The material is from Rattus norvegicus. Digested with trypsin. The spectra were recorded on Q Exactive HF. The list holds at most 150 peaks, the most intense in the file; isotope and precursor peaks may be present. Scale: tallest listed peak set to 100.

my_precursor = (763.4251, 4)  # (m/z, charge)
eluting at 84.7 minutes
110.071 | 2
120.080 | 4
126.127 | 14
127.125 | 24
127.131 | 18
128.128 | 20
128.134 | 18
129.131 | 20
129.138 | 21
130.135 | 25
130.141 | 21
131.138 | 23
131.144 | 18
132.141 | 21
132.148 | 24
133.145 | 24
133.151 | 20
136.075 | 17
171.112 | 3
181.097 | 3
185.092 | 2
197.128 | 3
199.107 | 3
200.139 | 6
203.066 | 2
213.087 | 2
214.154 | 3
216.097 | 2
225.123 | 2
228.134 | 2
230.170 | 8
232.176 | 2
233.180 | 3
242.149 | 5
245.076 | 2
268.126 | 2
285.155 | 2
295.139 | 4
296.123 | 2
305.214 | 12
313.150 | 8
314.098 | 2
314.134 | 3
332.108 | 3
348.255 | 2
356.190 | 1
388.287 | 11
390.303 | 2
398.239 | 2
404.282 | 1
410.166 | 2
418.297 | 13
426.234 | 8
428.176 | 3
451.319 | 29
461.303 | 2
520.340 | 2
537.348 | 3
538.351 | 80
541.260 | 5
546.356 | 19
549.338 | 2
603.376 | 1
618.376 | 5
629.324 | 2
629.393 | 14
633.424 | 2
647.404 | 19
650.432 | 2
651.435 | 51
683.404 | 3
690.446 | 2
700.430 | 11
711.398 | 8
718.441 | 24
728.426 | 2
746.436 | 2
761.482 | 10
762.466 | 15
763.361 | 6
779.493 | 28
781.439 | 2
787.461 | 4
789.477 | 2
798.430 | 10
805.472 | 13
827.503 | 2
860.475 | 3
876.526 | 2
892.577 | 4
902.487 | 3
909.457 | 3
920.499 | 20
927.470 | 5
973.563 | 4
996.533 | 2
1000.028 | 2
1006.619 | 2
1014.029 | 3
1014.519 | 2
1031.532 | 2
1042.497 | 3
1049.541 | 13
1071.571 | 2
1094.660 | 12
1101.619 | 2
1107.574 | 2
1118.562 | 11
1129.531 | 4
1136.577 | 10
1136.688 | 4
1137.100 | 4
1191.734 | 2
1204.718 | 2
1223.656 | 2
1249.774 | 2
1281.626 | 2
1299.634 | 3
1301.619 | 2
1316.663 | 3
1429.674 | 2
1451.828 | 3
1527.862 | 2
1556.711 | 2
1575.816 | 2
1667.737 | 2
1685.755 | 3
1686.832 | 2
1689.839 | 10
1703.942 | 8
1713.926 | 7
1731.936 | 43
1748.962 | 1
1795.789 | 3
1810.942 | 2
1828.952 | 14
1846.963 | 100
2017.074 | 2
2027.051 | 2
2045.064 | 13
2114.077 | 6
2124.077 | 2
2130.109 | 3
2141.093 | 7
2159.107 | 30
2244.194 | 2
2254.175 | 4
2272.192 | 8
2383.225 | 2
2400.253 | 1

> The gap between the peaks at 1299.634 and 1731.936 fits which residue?
The match is lysine (K) with a TMTpro tag: gap 432.302, residue mass 432.302.

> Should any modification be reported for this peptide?
Yes. What should be reported: a TMTpro tag on the N-terminus, a TMTpro tag on K10 and a TMTpro tag on K19.

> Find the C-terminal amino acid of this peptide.
K, that is, lysine.

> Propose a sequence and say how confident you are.
[TMTpro]-LQTASDESYK[TMTpro]DPTNIQLSK[TMTpro] (0.99)

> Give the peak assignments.
126.127: reporter
127.125: reporter
127.131: reporter
128.128: reporter
128.134: reporter
129.131: reporter
129.138: reporter
130.135: reporter
130.141: reporter
131.138: reporter
131.144: reporter
132.141: reporter
132.148: reporter
133.145: reporter
133.151: reporter
136.075: imm Y
171.112: int PT-CO
181.097: int PT-H2O
185.092: int DP-CO
199.107: int PT
200.139: int NI-CO
203.066: int SD
213.087: int DP
214.154: int IQ-CO
216.097: int TN
228.134: int NI
242.149: int IQ
245.076: int DE
295.139: int PTN-H2O
296.123: int DPT-H2O
305.214: tag ion
313.150: int PTN
314.098: int SDE-H2O
314.134: int DPT
332.108: int SDE
356.190: int NIQ
390.303: a1
418.297: b1
426.234: int PTNI
428.176: int DPTN
451.319: y1
520.340: y2-H2O
538.351: y2
546.356: b2
629.393: b3-H2O
633.424: y3-H2O
647.404: b3
651.435: y3
683.404: int SYK[TMTpro]
690.446: a4
700.430: b4-H2O
711.398: int YK[TMTpro]D
718.441: b4
746.436: int K[TMTpro]DPT
761.482: y4-H2O
779.493: y4
787.461: b5-H2O
798.430: int SYK[TMTpro]D
805.472: b5
876.526: y10++
892.577: y5
902.487: b6-H2O
920.499: b6
1006.619: y6
1014.029: b13-H2O++
1031.532: b7-H2O
1049.541: b7
1118.562: b8-H2O
1136.577: b8
1204.718: y8
1281.626: b9-H2O
1299.634: b9
1703.942: a10
1713.926: b10-H2O
1731.936: b10
1828.952: b11-H2O
1846.963: b11
2017.074: a13
2027.051: b13-H2O
2045.064: b13
2141.093: b14-H2O
2159.107: b14
2244.194: a15
2254.175: b15-H2O
2272.192: b15
2400.253: b16

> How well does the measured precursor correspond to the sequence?
Compared with the calculated m/z (763.4261), the error amounts to -1.3 ppm.

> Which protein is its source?
Spectrin alpha chain, non-erythrocytic 1 (Sptan1, A0A0G2JTH0), residues 1551 to 1569.

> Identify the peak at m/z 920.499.
m/z 920.499 is labelled b6, which refers to the first 6 residues (LQTASD), charge 1+.